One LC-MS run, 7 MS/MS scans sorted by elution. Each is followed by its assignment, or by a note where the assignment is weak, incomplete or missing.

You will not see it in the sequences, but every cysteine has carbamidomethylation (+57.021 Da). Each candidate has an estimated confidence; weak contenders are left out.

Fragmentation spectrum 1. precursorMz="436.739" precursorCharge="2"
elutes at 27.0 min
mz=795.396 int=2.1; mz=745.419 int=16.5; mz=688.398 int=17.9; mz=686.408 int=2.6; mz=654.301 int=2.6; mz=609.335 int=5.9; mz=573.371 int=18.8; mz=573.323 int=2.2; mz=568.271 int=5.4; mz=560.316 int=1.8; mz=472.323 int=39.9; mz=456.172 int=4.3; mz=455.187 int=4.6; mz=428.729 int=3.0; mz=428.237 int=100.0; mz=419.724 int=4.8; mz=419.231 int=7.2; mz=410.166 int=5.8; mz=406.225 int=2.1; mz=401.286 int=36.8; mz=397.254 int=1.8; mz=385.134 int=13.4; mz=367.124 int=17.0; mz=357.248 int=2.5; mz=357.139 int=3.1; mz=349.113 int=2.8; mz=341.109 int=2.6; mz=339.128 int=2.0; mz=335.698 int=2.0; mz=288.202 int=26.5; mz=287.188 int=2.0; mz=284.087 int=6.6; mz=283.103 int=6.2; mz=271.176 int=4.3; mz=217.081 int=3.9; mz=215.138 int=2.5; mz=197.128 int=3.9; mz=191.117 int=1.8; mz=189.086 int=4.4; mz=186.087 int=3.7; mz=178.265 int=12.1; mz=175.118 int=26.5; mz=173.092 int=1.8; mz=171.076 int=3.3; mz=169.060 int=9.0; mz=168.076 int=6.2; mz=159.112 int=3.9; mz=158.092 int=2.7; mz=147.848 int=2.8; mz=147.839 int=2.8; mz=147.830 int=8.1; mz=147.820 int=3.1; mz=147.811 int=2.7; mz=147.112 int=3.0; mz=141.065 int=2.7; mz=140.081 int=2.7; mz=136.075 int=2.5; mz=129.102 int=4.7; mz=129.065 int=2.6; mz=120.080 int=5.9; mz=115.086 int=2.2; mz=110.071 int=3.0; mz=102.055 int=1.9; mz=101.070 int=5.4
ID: no reliable match

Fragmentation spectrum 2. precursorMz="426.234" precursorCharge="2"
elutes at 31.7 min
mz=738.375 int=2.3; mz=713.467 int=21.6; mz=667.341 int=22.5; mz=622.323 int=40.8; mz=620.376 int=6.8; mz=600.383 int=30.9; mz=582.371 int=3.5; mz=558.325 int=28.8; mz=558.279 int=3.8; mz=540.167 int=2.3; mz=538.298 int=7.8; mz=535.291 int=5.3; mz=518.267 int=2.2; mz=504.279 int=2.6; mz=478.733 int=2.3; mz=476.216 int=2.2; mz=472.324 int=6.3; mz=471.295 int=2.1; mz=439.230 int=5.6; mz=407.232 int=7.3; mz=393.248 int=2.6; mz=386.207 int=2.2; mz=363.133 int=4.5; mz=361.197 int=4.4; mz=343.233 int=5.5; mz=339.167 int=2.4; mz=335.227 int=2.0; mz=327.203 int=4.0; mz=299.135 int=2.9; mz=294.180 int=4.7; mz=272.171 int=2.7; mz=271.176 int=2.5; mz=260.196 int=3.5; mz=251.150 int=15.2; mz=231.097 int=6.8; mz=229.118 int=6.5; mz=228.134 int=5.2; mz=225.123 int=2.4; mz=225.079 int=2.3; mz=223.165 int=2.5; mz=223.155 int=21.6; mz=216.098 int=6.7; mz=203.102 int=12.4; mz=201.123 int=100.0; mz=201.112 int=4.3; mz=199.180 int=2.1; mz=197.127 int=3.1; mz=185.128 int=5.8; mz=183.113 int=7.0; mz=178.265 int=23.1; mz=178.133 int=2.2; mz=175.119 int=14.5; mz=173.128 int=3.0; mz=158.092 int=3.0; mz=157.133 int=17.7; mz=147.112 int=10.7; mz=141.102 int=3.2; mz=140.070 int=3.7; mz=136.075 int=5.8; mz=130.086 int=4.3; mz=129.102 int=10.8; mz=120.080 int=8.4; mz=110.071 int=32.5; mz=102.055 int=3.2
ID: unassigned

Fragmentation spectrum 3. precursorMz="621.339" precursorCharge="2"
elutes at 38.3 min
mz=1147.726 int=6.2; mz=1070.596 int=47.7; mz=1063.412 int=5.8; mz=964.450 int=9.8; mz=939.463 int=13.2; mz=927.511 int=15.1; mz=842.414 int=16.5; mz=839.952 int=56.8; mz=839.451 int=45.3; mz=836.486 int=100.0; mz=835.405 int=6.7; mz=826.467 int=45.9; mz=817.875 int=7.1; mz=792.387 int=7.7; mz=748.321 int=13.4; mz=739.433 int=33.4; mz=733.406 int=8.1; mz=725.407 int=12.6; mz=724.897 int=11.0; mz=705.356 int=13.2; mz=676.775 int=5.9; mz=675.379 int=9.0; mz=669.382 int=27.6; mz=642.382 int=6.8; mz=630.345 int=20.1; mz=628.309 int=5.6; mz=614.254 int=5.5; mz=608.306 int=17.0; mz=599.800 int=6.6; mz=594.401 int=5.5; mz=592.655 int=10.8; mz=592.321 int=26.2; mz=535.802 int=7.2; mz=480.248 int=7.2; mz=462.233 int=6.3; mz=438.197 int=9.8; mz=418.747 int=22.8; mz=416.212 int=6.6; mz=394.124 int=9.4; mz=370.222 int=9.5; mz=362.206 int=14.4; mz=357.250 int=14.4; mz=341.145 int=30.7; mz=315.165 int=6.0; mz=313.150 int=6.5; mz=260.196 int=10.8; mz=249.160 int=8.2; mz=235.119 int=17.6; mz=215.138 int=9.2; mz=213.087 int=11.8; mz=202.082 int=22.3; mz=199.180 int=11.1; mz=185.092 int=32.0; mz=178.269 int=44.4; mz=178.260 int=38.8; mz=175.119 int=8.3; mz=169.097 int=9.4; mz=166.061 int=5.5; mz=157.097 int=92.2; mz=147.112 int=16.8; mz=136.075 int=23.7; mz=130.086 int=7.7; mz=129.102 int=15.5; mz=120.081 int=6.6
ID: SNITPVPEVASK (confidence 90%)
Modifications: none; Protein: Neurabin-1 (PPP1R9A, A0A2I3M2B9); Location: 274-285
Marked peaks: 129.102 y1-18 | 130.086 y1-17 | 147.112 y1 | 202.082 b2 | 315.165 b3 | 416.212 b4 | 630.345 y6 | 826.467 y8 | 927.511 y9
Probably co-isolated: SPPDQPAVPHPPPSTPIK, 3+, precursor 621.33. Ions: 185.092 b2 | 260.196 y2 | 357.250 y3 | 642.382 y6 | 739.433 y7 | 792.387 b8 | 836.486 y8 | 1070.596 y10

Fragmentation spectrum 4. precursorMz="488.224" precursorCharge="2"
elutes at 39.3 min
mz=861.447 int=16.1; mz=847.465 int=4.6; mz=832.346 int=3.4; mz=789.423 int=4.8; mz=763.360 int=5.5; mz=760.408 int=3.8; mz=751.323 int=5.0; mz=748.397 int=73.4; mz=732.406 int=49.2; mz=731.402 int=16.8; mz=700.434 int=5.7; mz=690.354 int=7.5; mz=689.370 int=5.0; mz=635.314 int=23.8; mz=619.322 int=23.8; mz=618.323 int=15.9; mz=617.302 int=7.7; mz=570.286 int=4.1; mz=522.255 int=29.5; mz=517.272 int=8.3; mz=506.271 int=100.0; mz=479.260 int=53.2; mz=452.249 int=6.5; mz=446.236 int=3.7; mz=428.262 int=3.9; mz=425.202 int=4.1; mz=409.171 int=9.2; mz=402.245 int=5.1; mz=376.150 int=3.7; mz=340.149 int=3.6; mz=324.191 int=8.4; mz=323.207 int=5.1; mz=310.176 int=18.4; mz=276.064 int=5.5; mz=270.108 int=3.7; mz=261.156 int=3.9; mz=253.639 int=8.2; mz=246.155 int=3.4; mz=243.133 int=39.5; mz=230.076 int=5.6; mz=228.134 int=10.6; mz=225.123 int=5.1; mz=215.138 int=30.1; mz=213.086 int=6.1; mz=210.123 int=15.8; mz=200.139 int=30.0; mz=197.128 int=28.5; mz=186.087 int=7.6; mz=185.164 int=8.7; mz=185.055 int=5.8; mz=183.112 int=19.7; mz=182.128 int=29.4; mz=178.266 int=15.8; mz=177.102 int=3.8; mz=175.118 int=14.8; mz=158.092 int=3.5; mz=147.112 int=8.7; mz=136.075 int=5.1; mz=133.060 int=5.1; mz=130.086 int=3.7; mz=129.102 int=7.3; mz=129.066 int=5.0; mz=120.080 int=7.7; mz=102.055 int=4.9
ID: (-17.03)-QIDNPDYK (confidence 90%)
Modifications: cyclisation to pyroglutamate on the N-terminus; Protein: Calreticulin (CALR, A0A0A0MUC4); Location: 279-286
Marked peaks: 129.102 y1-18 | 130.086 y1-17 | 136.075 imm Y | 147.112 y1 | 197.128 a2 | 225.123 b2 | 310.176 y2 | 340.149 b3 | 425.202 y3 | 522.255 y4 | 751.323 y6
Probably co-isolated: QVLEPSFR, 2+, precursor 488.27. Ions: 175.118 y1 | 228.134 b2 | 506.271 y4 | 635.314 y5 | 748.397 y6 | 847.465 y7

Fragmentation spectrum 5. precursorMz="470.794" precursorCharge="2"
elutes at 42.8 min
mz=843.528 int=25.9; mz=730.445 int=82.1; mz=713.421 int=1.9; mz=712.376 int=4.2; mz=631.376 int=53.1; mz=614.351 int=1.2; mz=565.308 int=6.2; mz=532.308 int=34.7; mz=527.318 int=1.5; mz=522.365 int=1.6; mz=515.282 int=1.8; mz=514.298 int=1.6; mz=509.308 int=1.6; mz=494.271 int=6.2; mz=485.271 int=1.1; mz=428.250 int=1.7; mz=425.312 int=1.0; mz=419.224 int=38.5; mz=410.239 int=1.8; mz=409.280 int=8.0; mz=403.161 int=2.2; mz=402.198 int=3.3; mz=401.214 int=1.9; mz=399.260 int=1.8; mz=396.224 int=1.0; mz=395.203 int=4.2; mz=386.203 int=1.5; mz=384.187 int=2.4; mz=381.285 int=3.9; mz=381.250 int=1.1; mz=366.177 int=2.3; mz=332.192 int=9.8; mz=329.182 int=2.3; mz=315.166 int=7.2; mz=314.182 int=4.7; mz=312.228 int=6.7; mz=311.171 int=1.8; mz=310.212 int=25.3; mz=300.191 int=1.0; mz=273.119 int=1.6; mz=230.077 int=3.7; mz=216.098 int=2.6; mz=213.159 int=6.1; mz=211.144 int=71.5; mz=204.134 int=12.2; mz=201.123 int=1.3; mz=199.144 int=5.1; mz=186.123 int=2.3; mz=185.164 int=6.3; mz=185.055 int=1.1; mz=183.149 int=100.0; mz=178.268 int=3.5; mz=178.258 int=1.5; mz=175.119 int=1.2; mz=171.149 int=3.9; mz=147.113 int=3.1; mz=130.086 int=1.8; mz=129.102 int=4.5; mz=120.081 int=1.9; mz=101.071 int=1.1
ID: unidentified

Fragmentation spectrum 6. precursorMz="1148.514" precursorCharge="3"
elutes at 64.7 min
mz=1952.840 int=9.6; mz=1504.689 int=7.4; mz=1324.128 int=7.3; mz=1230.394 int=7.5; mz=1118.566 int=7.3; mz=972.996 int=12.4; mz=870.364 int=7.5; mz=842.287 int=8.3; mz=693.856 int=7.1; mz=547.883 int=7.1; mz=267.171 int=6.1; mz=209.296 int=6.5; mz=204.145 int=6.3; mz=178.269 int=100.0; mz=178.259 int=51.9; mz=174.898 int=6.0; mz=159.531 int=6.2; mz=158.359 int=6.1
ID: no peptide assigned

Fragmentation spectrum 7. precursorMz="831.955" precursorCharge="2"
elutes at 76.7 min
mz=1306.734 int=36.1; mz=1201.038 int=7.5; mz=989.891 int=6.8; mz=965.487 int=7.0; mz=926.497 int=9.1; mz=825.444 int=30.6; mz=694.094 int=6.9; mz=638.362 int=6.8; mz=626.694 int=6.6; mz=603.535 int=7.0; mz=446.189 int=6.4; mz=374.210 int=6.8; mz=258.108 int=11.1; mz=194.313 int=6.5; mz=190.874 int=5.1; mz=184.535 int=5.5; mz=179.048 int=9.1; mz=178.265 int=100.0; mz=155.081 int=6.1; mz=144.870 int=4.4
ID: EAGVPGLLTPLPDLDR (confidence 90%)
Modifications: none; Protein: 2-(3-amino-3-carboxypropyl)histidine synthase subunit 2 (DPH2, A0A096NQ66); Location: 16-31
Marked peaks: 258.108 b3 | 825.444 y7 | 926.497 y8 | 1306.734 y12

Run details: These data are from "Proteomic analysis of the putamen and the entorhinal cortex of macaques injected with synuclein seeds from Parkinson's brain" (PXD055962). Baboons were injected in the striatum with small or large alpha-synuclein proteopathic seeds purified from Parkinson's disease brains to study prion-like spreading in primates. Proteomics of the putamen (local) and entorhinal cortex (distant) was performed to assess temporal and spatial responses to seed injection. Experimental condition: organism: Papio (baboon). Digest: trypsin. Note that the data were acquired on Orbitrap Fusion Lumos with HCD fragmentation.